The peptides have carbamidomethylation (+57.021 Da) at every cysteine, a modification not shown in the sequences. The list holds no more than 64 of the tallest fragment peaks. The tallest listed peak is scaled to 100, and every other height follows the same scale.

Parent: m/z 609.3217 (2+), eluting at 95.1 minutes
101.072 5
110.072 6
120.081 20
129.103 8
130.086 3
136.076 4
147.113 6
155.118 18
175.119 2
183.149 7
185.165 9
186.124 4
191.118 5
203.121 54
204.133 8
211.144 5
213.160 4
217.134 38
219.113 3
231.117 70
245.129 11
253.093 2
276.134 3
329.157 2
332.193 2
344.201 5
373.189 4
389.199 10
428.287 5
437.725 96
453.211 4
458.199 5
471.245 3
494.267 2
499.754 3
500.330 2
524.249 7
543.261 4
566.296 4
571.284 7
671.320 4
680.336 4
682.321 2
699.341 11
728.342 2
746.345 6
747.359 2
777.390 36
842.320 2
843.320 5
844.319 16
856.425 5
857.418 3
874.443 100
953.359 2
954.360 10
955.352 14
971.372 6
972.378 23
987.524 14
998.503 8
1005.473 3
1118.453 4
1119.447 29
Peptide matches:
1) VMLPPNSFQGK	0.99
Calculated mass: 1216.6274 Da; Precursor error: +1.2 ppm; From protein: 2,4-dienoyl-CoA reductase [(3E)-enoyl-CoA-producing], mitochondrial (DECR1, A0A8V0YG03); Residues: 78-88; Order not fixed by the main ion series: V1-M2, S7-F8
Peak assignments:
101.072 5 imm(Q)
110.072 6 ?
120.081 20 imm(F)
129.103 8 y1-H2O
130.086 3 y1-NH3
136.076 4 ?
147.113 6 y1
155.118 18 ?
175.119 2 ?
183.149 7 internal-LP-CO
185.165 9 ?
186.124 4 y2-H2O
191.118 5 ?
203.121 54 a2
204.133 8 y2
211.144 5 internal-LP
213.160 4 ?
217.134 38 ?
219.113 3 ?
231.117 70 b2
245.129 11 ?
253.093 2 ?
276.134 3 internal-FQ
329.157 2 ?
332.193 2 y3
344.201 5 b3
373.189 4 ?
389.199 10 y7²⁺
428.287 5 ?
437.725 96 y8²⁺
453.211 4 ?
458.199 5 ?
471.245 3 ?
494.267 2 y9²⁺
499.754 3 ?
500.330 2 ?
524.249 7 ?
543.261 4 ?
566.296 4 y5
571.284 7 ?
671.320 4 internal-PPNSFQ
680.336 4 y6
682.321 2 ?
699.341 11 ?
728.342 2 ?
746.345 6 ?
747.359 2 ?
777.390 36 y7
842.320 2 ?
843.320 5 ?
844.319 16 ?
856.425 5 y8-H2O
857.418 3 y8-NH3
874.443 100 y8
953.359 2 ?
954.360 10 ?
955.352 14 ?
971.372 6 ?
972.378 23 ?
987.524 14 y9
998.503 8 ?
1005.473 3 ?
1118.453 4 ?
1119.447 29 ?

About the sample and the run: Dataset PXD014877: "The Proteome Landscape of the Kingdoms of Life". A survey of the proteomes of about 100 taxonomically diverse organisms from all kingdoms of life (bacteria, archaea, protists, fungi, plants, animals), measured with one standardized workflow using a microstructured chromatography column. Eukaryotic digests were split into 8 high-pH reversed-phase fractions, while prokaryotes were measured as single runs. The data are used to compare proteome composition across species and to train peptide property prediction. The peptides come from proteins digested with trypsin. MS instrument: Q Exactive | fragmentation: HCD.